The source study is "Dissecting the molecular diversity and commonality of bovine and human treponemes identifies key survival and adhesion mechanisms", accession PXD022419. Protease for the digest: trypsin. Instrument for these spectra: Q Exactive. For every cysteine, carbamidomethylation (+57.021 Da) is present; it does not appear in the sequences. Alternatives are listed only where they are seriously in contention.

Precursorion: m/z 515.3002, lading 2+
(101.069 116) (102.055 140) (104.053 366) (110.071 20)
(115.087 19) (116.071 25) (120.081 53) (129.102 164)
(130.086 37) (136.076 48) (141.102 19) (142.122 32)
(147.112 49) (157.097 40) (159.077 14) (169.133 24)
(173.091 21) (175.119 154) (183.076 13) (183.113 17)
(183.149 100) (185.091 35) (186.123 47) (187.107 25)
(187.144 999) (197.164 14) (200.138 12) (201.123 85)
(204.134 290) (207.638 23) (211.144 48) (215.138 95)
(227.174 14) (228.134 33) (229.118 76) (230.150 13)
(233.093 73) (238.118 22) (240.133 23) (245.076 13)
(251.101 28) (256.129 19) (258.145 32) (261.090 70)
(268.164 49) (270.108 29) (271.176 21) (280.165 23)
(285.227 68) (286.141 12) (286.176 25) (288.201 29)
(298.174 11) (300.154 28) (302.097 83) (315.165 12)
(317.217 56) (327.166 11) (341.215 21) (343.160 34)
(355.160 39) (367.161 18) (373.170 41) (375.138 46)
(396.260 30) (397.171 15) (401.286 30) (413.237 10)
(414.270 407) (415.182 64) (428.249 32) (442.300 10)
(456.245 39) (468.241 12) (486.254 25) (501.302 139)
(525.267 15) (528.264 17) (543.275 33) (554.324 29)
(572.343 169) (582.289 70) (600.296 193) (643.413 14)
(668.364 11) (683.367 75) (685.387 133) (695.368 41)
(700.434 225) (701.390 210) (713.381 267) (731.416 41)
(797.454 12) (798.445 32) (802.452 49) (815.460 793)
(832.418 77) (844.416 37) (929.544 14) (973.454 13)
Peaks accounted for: y1 at 175.119; y2 at 288.201; y3 at 401.286; y5 at 643.413; y6 at 700.434; y7 at 815.460; b2 at 215.138; y2-NH3 at 271.176; y7-H2O at 797.454; a2 at 187.144; LDG internal at 286.141; GEL internal at 300.154; DGE internal at 302.097; GELI internal at 413.237; LDGE internal at 415.182; E immonium at 102.055
Top candidate: TLDGELILR
Certainty: possible
Other possibilities: TIDGELILR, possible
Apparently also in the isolation window: KEDLGGLMEASPLGK [z=3] - y1 at 147.112; y2 at 204.134; b2 at 258.145; y3 at 317.217; b3 at 373.170; y4 at 414.270; b4 at 486.254; y5 at 501.302; b5 at 543.275; b6 at 600.296; b7 at 713.381; y8 at 832.418; b8 at 844.416